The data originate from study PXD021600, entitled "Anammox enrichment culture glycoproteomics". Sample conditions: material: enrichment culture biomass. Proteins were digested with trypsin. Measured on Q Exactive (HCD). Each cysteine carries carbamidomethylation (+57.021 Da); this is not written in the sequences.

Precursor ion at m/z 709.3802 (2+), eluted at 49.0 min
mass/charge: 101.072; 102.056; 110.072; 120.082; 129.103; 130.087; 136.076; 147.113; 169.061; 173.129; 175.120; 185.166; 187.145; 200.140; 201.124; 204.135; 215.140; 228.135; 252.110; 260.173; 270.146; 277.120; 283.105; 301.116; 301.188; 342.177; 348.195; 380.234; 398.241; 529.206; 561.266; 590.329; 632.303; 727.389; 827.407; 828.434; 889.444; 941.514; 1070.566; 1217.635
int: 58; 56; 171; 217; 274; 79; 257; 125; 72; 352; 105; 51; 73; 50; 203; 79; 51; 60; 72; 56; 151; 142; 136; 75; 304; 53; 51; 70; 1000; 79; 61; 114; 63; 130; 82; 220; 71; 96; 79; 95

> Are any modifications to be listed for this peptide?
Modifications to report: none.

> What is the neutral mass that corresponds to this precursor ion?
Mass (neutral) 1416.746 Da, computed as (m/z − 1.00728) × 2.

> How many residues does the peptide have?
It contains 13 residues.

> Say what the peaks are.
y1 175.120 | y7 727.389 | y9 941.514 | y10 1070.566 | y11 1217.635 | b2 201.124 | b3 348.195 | b5 590.329 | b7 828.434 | a2 173.129 | immonium E 102.056 | immonium H 110.072 | immonium F 120.082

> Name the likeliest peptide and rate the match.
- TVFEITHSSLGAR | 0.99

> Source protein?
Histidine--tRNA ligase (hisS, Q1PXT4, Kuenenia stuttgartiensis), residues 275 to 287.

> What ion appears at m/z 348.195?
At m/z 348.195 the ion is b3, which denotes the first 3 residues (TVF), charge 1+.

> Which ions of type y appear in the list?
y1, y7, y9, y10 and y11.

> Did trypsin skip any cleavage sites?
None.